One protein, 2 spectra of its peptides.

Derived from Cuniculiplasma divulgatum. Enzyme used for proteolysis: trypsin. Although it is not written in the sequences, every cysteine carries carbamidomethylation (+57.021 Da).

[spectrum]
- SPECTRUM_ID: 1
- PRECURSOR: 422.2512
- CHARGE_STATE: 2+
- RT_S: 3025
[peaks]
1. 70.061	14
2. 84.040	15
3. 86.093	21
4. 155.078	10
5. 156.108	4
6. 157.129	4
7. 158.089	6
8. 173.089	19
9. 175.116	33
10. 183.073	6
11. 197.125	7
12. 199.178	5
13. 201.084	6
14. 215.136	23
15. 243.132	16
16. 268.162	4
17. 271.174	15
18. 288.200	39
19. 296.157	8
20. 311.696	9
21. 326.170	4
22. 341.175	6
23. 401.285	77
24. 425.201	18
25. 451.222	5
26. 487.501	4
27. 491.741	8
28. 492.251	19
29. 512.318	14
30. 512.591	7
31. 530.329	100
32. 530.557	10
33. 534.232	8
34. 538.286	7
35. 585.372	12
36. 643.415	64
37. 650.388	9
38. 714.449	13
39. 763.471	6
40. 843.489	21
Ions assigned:
- y1, 175.116
- y2, 288.200
- y3, 401.285
- y4, 530.329
- y5, 643.415
- y6, 714.449
- b2, 201.084
- y1-NH3, 158.089
- y2-NH3, 271.174
- y4-H2O, 512.318
- b2-H2O, 183.073
- b3-H2O, 296.157
- b4-H2O, 425.201
- b5-H2O, 538.286
- a2, 173.089
- precursor, 843.489
- internal-LE-CO, 215.136
- internal-LE, 243.132
First choice: EALEILR 99%

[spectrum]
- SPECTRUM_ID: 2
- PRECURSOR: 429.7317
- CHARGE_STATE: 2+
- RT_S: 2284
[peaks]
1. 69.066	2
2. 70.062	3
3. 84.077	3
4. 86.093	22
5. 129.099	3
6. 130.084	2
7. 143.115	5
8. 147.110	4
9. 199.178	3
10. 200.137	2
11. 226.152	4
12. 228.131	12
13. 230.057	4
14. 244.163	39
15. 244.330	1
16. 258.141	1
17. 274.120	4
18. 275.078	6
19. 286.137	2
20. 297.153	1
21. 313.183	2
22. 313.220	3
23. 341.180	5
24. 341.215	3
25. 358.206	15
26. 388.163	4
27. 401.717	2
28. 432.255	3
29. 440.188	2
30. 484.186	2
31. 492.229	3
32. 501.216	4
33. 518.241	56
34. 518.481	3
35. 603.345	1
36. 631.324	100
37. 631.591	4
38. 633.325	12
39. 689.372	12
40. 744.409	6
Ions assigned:
- y1, 147.110
- y2, 244.163
- y3, 358.206
- y4, 518.241
- y5, 631.324
- y6, 744.409
- b3, 228.131
- b4, 341.215
- y1-NH3, 130.084
- y2-H2O, 226.152
- y3-NH3, 341.180
- y4-NH3, 501.216
- a3, 200.137
- a4, 313.220
- internal-IC, 274.120
- internal-CN, 275.078
- internal-ICN, 388.163
- immonium P, 70.062
First choice: GGIICNPK 90%

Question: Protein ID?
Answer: Glutamate dehydrogenase (CPM_1207, A0A1N5V2F4).

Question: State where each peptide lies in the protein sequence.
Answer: EALEILR (27-33), GGIICNPK (107-114).

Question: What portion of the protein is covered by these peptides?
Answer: Coverage = 15/416 residues = 4%.